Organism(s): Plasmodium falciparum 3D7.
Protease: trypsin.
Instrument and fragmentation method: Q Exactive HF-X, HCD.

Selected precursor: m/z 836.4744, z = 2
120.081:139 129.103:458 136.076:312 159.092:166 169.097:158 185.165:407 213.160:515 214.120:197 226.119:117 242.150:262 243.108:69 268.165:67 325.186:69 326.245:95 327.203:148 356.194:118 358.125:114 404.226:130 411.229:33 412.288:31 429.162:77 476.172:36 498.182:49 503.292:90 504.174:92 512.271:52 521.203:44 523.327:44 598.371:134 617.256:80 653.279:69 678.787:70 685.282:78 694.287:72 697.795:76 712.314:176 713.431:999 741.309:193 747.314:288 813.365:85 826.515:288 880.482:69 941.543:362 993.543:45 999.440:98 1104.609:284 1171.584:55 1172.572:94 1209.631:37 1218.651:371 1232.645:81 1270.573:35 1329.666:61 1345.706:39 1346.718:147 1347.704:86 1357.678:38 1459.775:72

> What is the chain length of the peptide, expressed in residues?
It has 14 residues.

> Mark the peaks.
136.076 -> immonium Y, 185.165 -> a2, 213.160 -> b2, 242.150 -> int. LQ, 243.108 -> int. QN, 326.245 -> b3, 356.194 -> int. LQN, 404.226 -> y3, 503.292 -> y4, 521.203 -> int. QNYD, 598.371 -> y5-H2O, 713.431 -> y6, 826.515 -> y7, 941.543 -> y8, 1104.609 -> y9, 1218.651 -> y10, 1346.718 -> y11

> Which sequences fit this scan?
VILQNYDIPIVQTR
Reliability: almost certain

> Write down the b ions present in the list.
b2 and b3.

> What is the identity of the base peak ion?
The signal at m/z 713.431 is annotated y6: the last 6 residues (PIVQTR), charge 1+.

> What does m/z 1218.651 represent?
The signal at m/z 1218.651 is annotated y10: the last 10 residues (NYDIPIVQTR), charge 1+.